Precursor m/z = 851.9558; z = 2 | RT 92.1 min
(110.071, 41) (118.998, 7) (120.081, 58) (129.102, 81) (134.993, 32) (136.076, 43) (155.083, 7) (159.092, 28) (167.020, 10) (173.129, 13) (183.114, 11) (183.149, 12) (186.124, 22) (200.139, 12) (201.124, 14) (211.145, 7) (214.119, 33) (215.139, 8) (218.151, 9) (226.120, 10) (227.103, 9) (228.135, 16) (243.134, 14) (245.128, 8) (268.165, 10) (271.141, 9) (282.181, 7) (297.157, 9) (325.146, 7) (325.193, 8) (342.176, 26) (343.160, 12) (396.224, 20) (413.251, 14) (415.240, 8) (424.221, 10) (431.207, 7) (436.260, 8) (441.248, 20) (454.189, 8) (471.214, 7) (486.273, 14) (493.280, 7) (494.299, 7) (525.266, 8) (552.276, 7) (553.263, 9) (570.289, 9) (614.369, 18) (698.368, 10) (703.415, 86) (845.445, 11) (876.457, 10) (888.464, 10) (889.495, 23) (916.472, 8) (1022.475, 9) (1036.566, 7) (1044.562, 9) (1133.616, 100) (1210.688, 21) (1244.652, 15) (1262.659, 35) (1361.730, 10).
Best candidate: AGVNVEPFWPGLFAKA, probability 90%
Modifications: none | Molecular formula: C83H119N19O20 | Precursor error: +5.4 ppm | Explained intensity: 59% | Bonds covered: 9 of 15 | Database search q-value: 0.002 | Protein's organism: Homo sapiens | Order not shown by the fragments: A1-V3, P10-L12, F13-A14, K15-A16
Ions assigned:
  120.081 immonium F
  155.083 internal PG
  159.092 immonium W
  186.124 internal VN-28
  200.139 a3
  201.124 y2-17
  214.119 internal VN
  218.151 y2
  227.103 internal EP
  228.135 b3
  245.128 internal PF
  268.165 internal PGL
  271.141 internal GVN
  342.176 b4
  343.160 internal NVE
  413.251 a5
  424.221 b5-17
  431.207 internal PFW
  436.260 y4
  441.248 b5
  486.273 internal PGLFA
  552.276 b6-18
  553.263 b6-17
  570.289 b6
  614.369 internal PGLFAK
  698.368 internal PFWPGL
  703.415 y7
  889.495 y8
  1036.566 y9
  1133.616 y10
  1244.652 y11-18
  1262.659 y11
  1361.730 y12

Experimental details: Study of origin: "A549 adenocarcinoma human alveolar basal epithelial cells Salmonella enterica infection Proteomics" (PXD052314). The study covers Escherichia coli and Homo sapiens. Sample details: strain: A549; material: cells. These peptides were analyzed without prior protease digestion. The peptide ions were fragmented by HCD; the mass spectrometer was Orbitrap Exploris 480.